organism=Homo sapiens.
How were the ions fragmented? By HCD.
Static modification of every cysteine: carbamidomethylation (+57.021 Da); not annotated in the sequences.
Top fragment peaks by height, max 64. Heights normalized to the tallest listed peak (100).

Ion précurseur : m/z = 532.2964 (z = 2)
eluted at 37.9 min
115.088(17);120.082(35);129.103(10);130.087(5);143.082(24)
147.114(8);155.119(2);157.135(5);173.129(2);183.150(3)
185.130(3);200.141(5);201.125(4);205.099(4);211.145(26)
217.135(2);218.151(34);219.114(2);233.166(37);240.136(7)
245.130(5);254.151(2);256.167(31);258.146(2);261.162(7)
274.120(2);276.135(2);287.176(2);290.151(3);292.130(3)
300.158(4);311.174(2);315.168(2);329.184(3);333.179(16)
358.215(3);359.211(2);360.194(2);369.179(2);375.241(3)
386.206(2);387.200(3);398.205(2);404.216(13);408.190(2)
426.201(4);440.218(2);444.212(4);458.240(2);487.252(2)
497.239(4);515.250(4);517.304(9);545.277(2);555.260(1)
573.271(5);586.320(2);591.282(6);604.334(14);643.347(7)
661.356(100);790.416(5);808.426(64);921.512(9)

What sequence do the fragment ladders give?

The precursor's neutral mass is 1062.578 Da, given m/z 532.2964 and charge 2+.

Here is the y series, read from the C-terminus and starting from water plus a proton (19.018):
y1 147.114: +128.096 = K
y2 218.151: +71.037 = A
y3 333.179: +115.028 = D
y4 404.216: +71.037 = A
y5 517.304: +113.088 = L/I
y6 604.334: +87.030 = S
y7 661.356: +57.022 = G
y8 808.426: +147.070 = F
y9 921.512: +113.086 = L/I
MH+ - last y ion: 142.07 = tentatively A + A

b ladder (N-terminus first), start = proton (1.007):
b2 143.082: +142.075 = tentatively A + A
b3 256.167: +113.085 = L/I

These steps get as far as <gap 142.075>LFGSLADAK, leaving the gaps open. Any L could be I.

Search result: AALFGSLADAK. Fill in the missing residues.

142.075: AA, 142.074 by calculation
Its calculated mass is 1062.571 Da, and the precursor gives 1062.578.

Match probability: 99%
Annotated peaks: 147.11 (y1), 218.15 (y2), 333.18 (y3), 404.22 (y4), 517.30 (y5), 604.33 (y6), 661.36 (y7), 808.43 (y8), 921.51 (y9), 143.08 (b2), 256.17 (b3), 129.10 (y1-H2O), 130.09 (y1-NH3), 200.14 (y2-H2O), 201.13 (y2-NH3), 315.17 (y3-H2O), 386.21 (y4-H2O), 586.32 (y6-H2O), 643.35 (y7-H2O), 790.42 (y8-H2O), 115.09 (a2), 157.14 (int. AL-CO), 185.13 (int. AL), 205.10 (int. FG), 233.17 (int. LF-CO), 240.14 (int. GSL-H2O), 258.15 (int. GSL), 261.16 (int. LF), 274.12 (int. FGS-H2O), 292.13 (int. FGS), 300.16 (int. LAD), 329.18 (int. GSLA), 120.08 (imm(F))